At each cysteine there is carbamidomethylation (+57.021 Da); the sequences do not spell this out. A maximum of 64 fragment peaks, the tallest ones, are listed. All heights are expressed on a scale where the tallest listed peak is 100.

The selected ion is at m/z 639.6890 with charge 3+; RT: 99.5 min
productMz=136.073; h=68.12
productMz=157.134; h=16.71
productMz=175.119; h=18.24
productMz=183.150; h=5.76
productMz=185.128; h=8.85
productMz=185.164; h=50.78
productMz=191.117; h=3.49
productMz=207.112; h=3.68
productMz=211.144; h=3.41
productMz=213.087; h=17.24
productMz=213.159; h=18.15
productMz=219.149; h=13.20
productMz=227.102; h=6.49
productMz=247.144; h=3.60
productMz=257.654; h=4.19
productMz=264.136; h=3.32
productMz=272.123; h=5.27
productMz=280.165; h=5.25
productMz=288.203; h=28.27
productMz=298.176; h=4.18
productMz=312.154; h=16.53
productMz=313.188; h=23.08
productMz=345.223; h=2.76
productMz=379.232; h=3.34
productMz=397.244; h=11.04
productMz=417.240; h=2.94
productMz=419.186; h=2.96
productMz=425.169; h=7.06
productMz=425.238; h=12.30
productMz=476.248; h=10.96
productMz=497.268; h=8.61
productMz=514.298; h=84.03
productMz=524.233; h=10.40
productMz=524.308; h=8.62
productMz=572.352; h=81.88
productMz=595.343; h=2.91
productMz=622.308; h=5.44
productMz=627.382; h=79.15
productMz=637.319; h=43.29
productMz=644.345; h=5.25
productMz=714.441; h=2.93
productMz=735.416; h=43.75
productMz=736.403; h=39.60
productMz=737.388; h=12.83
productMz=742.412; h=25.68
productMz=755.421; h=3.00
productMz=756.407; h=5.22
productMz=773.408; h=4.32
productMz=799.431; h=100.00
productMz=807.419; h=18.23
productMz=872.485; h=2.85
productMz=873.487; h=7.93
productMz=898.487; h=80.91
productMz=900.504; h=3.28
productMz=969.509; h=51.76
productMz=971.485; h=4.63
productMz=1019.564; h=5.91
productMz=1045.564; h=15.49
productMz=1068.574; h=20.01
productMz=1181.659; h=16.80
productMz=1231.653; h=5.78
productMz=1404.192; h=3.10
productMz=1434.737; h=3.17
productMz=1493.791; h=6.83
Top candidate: ALQYPISVFVGDIPELR [firm, 99%]
PTMs: none; Precursor mass error: +2.3 ppm; Explained intensity: 55%; Bonds covered: 14 of 16; Protein: xanthine dehydrogenase (SMACR_04084, A0A8S8ZLZ7); Position in protein: 303-319; Observed mass: 1916.045 Da; Residues whose order the peaks leave open: A1-L2, P5-I6
Fragment annotation: y1 175.119; y2 288.203; y3 417.240; y4 514.298; y4 2+ 257.654; y5 627.382; y6 742.412; y7 799.431; y8 898.487; y9 1045.564; y11 1231.653; b2 185.128; b3 313.188; b4 476.248; b7 773.408; b8 872.485; b9 1019.564; y4-NH3 497.268; b7-H2O 755.421; a2 157.134; internal-PI-CO 183.150; internal-PI 211.144; internal-VF-CO 219.149; internal-PE 227.102; internal-VF 247.144; internal-VGD 272.123; internal-PIS-H2O 280.165; internal-PIS 298.176; internal-PISV 397.244; immonium Y 136.073

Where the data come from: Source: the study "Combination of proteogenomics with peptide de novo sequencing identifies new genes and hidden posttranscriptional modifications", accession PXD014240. The sample is from Sordaria macrospora. Sample details: strain: R19027 (wild type); genotype: wild type; genome: PRJNA391581; material: mycelium; time: 7 days; medium: BMM liquid medium; method: trypsin digestion, pH 8. Proteolytic enzyme: trypsin.